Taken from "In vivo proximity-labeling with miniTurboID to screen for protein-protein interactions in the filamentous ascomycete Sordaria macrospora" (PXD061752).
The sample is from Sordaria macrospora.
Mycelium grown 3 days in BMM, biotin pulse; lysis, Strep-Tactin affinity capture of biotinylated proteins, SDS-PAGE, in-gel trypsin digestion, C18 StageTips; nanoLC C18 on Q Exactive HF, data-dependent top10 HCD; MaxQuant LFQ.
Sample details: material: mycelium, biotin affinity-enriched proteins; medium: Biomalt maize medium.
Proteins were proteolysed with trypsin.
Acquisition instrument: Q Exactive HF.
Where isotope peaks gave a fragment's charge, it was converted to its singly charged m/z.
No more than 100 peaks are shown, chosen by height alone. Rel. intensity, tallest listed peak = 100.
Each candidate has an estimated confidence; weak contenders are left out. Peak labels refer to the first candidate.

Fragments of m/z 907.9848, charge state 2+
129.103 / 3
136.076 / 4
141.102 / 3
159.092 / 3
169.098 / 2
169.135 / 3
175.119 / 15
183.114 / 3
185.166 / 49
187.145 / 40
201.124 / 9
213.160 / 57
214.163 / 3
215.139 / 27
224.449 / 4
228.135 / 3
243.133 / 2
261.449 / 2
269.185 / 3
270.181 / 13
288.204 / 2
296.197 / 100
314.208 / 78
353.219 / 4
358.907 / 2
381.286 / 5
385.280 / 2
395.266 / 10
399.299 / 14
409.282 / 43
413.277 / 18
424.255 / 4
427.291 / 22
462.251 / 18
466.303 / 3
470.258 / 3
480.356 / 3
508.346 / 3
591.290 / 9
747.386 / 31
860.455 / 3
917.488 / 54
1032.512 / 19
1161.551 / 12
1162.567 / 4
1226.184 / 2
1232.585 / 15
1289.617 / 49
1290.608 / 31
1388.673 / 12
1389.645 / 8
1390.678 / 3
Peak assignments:
175.12,y1
288.20,y2
462.25,y3
591.29,y4
747.39,y6
860.46,y7
917.49,y8
1032.51,y9
1161.55,y10
1232.59,y11
1289.62,y12
1388.67,y13
213.16,b2
314.21,b3
427.29,b4
296.20,b3-H2O
409.28,b4-H2O
508.35,b5-H2O
185.17,a2
399.30,a4
183.11,internal VT-H2O
187.15,internal TI-CO
201.12,internal VT
215.14,internal TI
228.14,internal VGA
270.18,internal IVG
413.28,internal VTIV
214.16,b2 iso1
Leading candidate: IVTIVGAEDGLGVEC[+71.0371]LR
Confidence: 90%
Modified residues: propionamide on C15
Monoisotopic mass: 1813.9608 Da
Intensity explained: 86%
Cleavages seen: 14 of 16
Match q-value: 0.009
Source protein: Biotin carboxylase (SMACR_09567, A0A8S8ZG96)
Taxon: Sordaria macrospora
Order taken from the database: I1-V2, G12-V13